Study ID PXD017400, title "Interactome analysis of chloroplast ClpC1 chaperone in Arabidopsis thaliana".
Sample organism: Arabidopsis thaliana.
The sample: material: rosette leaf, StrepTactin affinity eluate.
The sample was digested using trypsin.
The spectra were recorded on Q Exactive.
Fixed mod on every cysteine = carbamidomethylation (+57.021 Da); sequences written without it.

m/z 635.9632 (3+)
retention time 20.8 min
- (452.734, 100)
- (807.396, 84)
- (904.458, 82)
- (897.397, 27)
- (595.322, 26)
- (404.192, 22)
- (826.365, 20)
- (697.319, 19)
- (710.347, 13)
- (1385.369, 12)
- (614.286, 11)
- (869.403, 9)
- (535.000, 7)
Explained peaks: {"y7": 807.396, "y7²⁺": 404.192, "y12²⁺": 697.319, "b5": 614.286}
Leading candidate: YYSVTNEIEGAIEMMR
Confidence: 0.60
Observed mass: 1904.868 Da